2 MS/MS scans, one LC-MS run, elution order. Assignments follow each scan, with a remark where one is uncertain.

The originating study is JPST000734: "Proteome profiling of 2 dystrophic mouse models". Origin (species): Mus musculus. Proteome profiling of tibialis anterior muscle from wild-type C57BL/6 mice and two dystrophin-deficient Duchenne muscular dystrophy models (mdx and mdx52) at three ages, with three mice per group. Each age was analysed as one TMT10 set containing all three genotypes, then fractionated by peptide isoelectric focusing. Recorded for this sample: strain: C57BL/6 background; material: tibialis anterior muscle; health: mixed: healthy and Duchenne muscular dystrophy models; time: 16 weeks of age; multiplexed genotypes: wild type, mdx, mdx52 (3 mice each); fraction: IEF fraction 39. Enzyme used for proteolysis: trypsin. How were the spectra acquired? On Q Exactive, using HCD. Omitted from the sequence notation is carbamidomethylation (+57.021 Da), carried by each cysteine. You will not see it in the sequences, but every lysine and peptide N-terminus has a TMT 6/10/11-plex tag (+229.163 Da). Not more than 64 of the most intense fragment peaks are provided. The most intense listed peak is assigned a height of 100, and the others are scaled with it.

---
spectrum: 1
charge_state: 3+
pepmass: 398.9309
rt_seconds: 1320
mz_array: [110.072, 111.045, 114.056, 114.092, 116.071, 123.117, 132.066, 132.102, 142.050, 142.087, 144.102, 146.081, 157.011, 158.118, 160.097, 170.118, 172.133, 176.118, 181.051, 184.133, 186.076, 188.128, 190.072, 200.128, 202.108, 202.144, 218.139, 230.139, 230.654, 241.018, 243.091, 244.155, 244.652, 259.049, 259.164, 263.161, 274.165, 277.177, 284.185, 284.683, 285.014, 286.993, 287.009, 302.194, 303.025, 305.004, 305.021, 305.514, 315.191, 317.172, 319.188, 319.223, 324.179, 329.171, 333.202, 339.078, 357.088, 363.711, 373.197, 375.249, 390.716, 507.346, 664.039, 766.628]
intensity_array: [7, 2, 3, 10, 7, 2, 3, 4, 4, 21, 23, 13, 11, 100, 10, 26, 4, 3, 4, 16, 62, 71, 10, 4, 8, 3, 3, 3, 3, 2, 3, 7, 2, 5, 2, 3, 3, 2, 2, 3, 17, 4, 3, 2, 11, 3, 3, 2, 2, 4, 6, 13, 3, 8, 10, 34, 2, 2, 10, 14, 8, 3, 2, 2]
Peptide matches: unidentified
Observed mass: 1193.771 Da

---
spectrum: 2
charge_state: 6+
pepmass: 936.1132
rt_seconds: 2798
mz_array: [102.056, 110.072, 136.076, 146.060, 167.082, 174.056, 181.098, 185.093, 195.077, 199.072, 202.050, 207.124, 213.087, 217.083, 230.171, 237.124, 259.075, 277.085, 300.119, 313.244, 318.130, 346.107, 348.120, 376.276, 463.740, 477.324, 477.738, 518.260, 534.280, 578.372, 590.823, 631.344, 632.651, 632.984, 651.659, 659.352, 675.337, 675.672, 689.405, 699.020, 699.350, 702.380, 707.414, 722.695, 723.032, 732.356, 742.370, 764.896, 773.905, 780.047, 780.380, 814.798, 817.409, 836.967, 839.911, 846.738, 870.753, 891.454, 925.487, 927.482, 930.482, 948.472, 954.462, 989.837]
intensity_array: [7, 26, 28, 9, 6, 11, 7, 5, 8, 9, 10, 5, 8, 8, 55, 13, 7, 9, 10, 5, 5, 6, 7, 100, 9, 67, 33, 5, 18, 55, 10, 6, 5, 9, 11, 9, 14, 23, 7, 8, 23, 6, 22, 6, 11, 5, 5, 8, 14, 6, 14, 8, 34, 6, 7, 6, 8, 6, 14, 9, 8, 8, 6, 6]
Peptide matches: no confident match
Observed mass: 5610.636 Da